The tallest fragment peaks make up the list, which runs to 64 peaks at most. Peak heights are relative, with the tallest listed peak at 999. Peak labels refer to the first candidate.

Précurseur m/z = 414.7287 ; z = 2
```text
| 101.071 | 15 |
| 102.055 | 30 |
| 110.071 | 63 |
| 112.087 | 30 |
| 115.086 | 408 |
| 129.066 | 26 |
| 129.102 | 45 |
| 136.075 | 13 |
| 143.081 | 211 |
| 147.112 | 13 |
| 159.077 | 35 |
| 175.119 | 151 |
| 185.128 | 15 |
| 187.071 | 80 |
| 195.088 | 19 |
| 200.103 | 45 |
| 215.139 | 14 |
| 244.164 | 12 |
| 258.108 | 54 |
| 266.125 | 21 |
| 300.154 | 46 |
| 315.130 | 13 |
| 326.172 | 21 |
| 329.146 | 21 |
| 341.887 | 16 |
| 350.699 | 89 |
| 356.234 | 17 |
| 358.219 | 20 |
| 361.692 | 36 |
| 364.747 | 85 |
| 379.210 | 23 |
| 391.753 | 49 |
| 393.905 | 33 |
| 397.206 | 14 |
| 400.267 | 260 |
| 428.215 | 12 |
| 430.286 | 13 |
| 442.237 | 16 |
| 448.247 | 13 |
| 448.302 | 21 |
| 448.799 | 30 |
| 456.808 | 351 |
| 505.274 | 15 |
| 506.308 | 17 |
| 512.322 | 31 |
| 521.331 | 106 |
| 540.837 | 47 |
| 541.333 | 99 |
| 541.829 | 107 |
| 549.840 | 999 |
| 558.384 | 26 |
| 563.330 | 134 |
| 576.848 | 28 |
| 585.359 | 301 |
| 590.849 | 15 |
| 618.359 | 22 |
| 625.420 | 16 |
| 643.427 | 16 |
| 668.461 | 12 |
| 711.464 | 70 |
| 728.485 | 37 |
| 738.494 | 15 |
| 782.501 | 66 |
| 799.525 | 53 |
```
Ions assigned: a2 = 101.071; immonium H = 110.071; immonium R-NH3 = 112.087; b2 = 129.066; y1 = 175.119; b3 = 266.125; y6++ = 350.699; y7++ = 379.210; y4 = 506.308; y5 = 563.330
Peptide: AGHGLFAR
Estimated confidence: very likely, 90%
Mods: none
Molecular formula: C37H57N13O9
Calculated monoisotopic mass: 827.4402 Da
Protein: Tubulin/FtsZ GTPase (Amuc_0152, B2ULV2)
Species: Akkermansia muciniphila
Probable co-eluting peptide: AAGEIAGLKVRR, 3+, precursor 414.25. Ions: b2 = 143.081; b3 = 200.103; b4 = 329.146; y3 = 430.286; y4 = 558.384; y6 = 728.485; y7 = 799.525

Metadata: Organism of origin: Akkermansia muciniphila ATCC BAA-835. The sample: strain: MucT (ATCC BAA-835); material: cells; medium: basal medium; treatment: vehicle control; time: 21 h. The enzyme used for digestion was trypsin. The peptide ions were fragmented by HCD; the mass spectrometer was Orbitrap Exploris 480.